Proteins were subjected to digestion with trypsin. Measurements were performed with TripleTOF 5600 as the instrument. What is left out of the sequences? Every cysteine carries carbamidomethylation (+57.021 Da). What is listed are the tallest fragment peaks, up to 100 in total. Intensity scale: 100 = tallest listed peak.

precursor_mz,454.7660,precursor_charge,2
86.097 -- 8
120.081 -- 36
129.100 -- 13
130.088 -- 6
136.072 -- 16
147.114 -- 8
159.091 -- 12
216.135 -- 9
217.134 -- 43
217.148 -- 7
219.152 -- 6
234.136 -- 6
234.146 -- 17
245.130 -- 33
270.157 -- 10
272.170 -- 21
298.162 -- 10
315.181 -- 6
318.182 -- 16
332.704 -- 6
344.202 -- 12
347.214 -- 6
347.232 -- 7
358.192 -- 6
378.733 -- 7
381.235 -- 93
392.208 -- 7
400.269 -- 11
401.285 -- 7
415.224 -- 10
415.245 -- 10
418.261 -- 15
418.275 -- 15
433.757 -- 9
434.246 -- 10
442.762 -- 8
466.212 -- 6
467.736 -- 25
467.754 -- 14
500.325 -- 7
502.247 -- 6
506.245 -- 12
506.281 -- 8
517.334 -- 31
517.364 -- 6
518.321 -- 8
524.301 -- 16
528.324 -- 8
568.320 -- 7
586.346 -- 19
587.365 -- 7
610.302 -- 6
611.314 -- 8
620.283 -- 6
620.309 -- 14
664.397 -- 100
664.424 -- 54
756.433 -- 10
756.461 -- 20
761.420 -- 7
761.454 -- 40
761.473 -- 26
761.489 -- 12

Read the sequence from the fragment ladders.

The neutral mass calculated from the precursor m/z 454.7660 and charge 2+ is 907.517 Da.

y ladder, starting at 19.018 for water plus a proton, read from the C-terminus:
y1 147.114: +128.096 = K
y2 234.146: +87.032 = S
y3 347.232: +113.086 = L/I
y4 418.261: +71.029 = A
y5 517.334: +99.073 = V
y6 664.397: +147.063 = F
y7 761.454: +97.057 = P
The whole peptide (MH+) lies 147.07 above the last y ion, matching F

Matched to FPFVALSK, 907.517 Da calc. The mass differences alone cannot distinguish L from I.

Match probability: 99%
What each peak is: y6 = 664.397 | y7^2 = 381.235 | a2 = 217.134 | y7 = 761.454 | F immonium = 120.081 | b2 = 245.130 | y5 = 517.334 | y2 = 234.146 | internal-FVA = 318.182 | y4 = 418.261 | y2-H2O = 216.135 | y1 = 147.114 | L/I immonium = 86.097 | y3 = 347.232 | y1-NH3 = 130.088 | y6^2 = 332.704